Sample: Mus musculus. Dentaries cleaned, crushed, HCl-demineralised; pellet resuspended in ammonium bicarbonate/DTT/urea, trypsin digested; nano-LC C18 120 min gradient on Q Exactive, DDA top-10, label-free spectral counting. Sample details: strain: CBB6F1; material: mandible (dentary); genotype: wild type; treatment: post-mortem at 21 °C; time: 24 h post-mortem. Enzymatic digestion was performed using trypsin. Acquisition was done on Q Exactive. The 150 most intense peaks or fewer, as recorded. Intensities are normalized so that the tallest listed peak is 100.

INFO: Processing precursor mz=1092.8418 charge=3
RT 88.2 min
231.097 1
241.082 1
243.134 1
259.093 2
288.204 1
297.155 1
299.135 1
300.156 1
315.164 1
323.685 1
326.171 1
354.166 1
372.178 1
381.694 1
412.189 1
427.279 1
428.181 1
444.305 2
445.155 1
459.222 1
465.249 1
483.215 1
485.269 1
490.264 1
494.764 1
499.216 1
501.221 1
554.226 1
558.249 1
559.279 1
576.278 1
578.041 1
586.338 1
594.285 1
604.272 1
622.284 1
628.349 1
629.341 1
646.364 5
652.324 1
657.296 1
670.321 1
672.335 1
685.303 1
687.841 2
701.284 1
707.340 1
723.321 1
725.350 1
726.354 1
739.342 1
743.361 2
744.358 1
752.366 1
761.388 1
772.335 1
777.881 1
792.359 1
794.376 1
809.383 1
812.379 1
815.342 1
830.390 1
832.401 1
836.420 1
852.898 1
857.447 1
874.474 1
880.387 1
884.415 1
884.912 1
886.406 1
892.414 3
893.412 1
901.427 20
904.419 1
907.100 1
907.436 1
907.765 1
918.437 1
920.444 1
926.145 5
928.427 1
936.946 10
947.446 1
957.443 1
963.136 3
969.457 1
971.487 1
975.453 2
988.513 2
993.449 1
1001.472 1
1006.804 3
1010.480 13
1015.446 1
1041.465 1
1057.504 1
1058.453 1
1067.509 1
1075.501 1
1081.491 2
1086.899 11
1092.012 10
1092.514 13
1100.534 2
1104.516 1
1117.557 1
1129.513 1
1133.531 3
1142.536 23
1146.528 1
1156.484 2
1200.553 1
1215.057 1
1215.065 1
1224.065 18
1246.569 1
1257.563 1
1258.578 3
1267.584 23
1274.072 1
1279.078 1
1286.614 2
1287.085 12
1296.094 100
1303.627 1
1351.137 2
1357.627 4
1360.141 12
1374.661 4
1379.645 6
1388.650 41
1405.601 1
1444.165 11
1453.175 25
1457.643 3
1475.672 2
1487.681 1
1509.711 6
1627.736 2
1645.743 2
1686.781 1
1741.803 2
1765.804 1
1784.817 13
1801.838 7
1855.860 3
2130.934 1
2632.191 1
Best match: EEIEGKGSYTYFAPSNEAWENLDSDIRR (near certain, 99%)
Formula: C143H210N38O51; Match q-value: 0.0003; Protein match: Periostin (Postn, Q62009); Protein's organism: Mus musculus; Neutral mass: 3275.504 Da; Order not fixed by the main ion series: T10-Y11, S24-D25, I26-R28
Peaks accounted for: 231.10 -> a(2); 241.08 -> b(2)-H2O; 243.13 -> int EI; 259.09 -> b(2); 297.16 -> int EGK-H2O; 299.14 -> int PSN; 300.16 -> int IEG; 315.16 -> int EGK; 323.69 -> y(5)++; 354.17 -> b(3)-H2O; 372.18 -> b(3); 412.19 -> int TYF; 427.28 -> y(3)-NH3; 428.18 -> int YTY; 444.31 -> y(3); 494.76 -> y(8)++; 499.22 -> int PSNEA; 501.22 -> b(4); 559.28 -> y(9)++; 628.35 -> y(5)-H2O; 629.34 -> y(5)-NH3; 646.36 -> y(5); 652.32 -> y(10)++; 687.84 -> y(11)++; 725.35 -> b(7)-H2O; 726.35 -> b(7)-H2O isotope; 743.36 -> b(7); 744.36 -> b(7) isotope; 752.37 -> y(12)++; 761.39 -> y(6); 809.38 -> y(13)++; 812.38 -> b(8)-H2O; 830.39 -> b(8); 852.90 -> y(14)++; 857.45 -> y(7)-NH3; 874.47 -> y(7); 892.41 -> y(15)-H2O++; 901.43 -> y(15)++; 928.43 -> y(16)-NH3++; 936.95 -> y(16)++; 971.49 -> y(8)-NH3; 988.51 -> y(8); 993.45 -> b(9); 1001.47 -> y(17)-H2O++; 1010.48 -> y(17)++; 1100.53 -> y(9)-NH3; 1117.56 -> y(9); 1133.53 -> y(19)-H2O++; 1142.54 -> y(19)++; 1215.07 -> y(20)-H2O++; 1224.07 -> y(20)++; 1257.56 -> b(11); 1258.58 -> b(22)++; 1267.58 -> y(21)++; 1286.61 -> y(10)-NH3; 1287.09 -> y(22)-H2O++; 1296.09 -> y(22)++; 1303.63 -> y(10); 1351.14 -> y(23)-H2O++; 1360.14 -> y(23)++; 1379.65 -> y(24)-H2O++; 1388.65 -> y(24)++; 1444.17 -> y(25)-H2O++; 1453.18 -> y(25)++; 1475.67 -> b(13); 1509.71 -> y(26)++; 1686.78 -> y(14)-H2O; 1784.82 -> y(15)-NH3; 1801.84 -> y(15); 1855.86 -> y(16)-NH3